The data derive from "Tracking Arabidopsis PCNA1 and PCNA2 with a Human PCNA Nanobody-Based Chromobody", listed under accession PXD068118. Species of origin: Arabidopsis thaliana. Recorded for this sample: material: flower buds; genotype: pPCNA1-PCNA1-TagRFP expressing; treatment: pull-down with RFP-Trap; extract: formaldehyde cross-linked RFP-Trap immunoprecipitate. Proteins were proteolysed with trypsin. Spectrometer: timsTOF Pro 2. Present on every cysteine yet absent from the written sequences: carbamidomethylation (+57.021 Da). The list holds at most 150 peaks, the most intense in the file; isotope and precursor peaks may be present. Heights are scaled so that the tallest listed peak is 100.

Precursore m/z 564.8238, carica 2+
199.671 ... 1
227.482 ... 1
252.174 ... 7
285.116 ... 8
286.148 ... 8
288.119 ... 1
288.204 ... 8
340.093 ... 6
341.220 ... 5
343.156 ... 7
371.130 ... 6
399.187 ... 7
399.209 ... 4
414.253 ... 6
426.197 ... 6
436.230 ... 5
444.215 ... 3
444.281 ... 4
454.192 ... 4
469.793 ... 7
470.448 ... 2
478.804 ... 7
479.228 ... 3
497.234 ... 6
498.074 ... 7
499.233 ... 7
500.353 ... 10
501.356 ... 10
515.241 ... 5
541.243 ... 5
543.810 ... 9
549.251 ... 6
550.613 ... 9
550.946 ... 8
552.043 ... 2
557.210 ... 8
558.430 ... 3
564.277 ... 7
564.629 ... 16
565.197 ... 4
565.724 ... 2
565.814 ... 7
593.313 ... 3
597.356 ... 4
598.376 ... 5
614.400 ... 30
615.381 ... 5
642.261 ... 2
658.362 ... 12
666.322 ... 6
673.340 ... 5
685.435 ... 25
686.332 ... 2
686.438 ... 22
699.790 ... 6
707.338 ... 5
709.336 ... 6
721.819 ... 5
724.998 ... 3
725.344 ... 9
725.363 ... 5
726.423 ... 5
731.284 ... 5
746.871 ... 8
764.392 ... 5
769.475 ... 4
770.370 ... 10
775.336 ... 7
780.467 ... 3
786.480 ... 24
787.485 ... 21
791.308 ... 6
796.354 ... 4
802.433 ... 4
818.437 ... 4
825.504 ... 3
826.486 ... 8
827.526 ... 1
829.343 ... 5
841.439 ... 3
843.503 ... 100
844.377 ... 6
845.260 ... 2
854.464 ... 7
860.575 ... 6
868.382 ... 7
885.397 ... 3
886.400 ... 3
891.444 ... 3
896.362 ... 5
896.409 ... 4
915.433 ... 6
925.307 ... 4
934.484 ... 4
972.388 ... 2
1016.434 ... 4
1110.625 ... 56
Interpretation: GDIGTANIVLR, 99%
Molecular formula: C48H85N15O16
Precursor error: +2.8 ppm
Explained intensity: 40%
Cleavage: one end was not made by the enzyme
Order taken from the database: G1-D2, I8-V9, L10-R11
Explained peaks: {"843.50": "y8", "614.40": "y5", "685.44": "y6", "786.48": "y7", "686.44": "y6 M+1", "787.49": "y7 M+1", "500.35": "y4", "725.34": "b8-NH3", "826.49": "y8-NH3", "288.20": "y2", "478.80": "y9^2+", "343.16": "b4", "469.79": "y9-H2O^2+", "497.23": "b6-H2O", "426.20": "b5-H2O", "515.24": "b6", "825.50": "y8-H2O", "444.22": "b5", "841.44": "b9"}